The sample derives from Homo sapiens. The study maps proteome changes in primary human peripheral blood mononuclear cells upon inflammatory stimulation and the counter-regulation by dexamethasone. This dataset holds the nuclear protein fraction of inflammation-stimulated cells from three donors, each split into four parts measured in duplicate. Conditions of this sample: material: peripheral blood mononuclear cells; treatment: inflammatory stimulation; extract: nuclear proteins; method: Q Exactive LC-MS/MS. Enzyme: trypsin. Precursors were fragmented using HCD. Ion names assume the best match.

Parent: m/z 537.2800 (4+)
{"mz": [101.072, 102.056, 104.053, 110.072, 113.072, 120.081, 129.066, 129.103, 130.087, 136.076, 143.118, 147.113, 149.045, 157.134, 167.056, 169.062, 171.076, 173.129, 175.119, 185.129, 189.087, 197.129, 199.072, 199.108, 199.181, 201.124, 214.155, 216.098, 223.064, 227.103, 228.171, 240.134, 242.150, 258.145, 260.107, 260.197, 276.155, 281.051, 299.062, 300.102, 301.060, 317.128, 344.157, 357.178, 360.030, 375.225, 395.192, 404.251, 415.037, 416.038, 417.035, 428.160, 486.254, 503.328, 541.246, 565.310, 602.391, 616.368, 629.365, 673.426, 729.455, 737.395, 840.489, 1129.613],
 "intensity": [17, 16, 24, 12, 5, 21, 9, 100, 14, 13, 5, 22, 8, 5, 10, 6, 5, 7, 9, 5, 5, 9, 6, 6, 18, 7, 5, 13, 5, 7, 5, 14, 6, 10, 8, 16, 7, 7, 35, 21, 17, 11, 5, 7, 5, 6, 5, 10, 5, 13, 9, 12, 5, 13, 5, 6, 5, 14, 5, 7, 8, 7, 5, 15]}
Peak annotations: imm(Q) (101.072) | a(1) (102.056) | imm(M) (104.053) | y(1)-H2O (129.103) | y(1)-NH3 (130.087) | y(1) (147.113) | b(2)-H2O (169.062) | y(2)-H2O (258.145) | y(2) (276.155) | b(3)-H2O (300.102) | GMQ internal (317.128) | y(3) (404.251) | b(4)-H2O (428.160) | b(5)-H2O (541.246) | y(10)^2 (565.310) | y(5) (602.391) | y(6) (673.426) | y(13)^2 (737.395) | y(10) (1129.613)
Candidate: EGMQLISEKPETEAVVKEK picked at isotope +1 (80%) / EGMQ(deam)LISEKPETEAVVKEK (5%)
Deamidation and a 13C precursor both add about 1 Da.
Species: Homo sapiens; Neutral mass: 2145.091 Da (M+1 peak)